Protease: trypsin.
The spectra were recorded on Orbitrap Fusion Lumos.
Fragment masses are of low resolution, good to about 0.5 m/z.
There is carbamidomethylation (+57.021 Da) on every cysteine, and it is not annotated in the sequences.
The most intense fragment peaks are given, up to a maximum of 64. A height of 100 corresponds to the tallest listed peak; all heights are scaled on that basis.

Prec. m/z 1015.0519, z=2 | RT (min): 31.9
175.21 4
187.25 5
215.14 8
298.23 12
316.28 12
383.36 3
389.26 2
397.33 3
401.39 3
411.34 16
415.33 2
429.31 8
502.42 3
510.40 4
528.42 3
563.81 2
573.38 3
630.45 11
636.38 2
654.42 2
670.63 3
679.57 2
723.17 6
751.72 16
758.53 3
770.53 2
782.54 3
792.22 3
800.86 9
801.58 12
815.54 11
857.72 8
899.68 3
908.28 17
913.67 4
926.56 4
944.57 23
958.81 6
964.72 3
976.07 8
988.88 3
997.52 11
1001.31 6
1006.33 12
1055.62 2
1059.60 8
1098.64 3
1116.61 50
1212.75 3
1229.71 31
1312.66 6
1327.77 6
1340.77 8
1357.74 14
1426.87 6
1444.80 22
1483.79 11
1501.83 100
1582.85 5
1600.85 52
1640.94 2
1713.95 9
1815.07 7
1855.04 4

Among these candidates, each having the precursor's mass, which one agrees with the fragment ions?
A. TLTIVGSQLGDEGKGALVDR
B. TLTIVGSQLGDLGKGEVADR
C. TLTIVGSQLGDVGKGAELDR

A fits best.

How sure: firm, 99%
Identified fragments:
175.21  y1+
389.26  y3+
502.42  y4+
573.38  y5+
630.45  y6+
758.53  y7+
815.54  y8+
944.57  y9+
1059.60  y10+
1116.61  y11+
1229.71  y12+
1357.74  y13+
679.57  y13++
1444.80  y14+
723.17  y14++
1501.83  y15+
751.72  y15++
1600.85  y16+
800.86  y16++
1713.95  y17+
857.72  y17++
1815.07  y18+
908.28  y18++
964.72  y19++
215.14  b2+
316.28  b3+
429.31  b4+
528.42  b5+
913.67  b9+
1640.94  b17+
1855.04  b19+
926.56  y9-H2O+
1098.64  y11-H2O+
1212.75  y12-NH3+
1340.77  y13-NH3+
1426.87  y14-H2O+
1483.79  y15-H2O+
1582.85  y16-H2O+
298.23  b3-H2O+
411.34  b4-H2O+
510.40  b5-H2O+
654.42  b7-H2O+
782.54  b8-H2O+
187.25  a2+
401.39  a4+
1006.33  prec-H2O++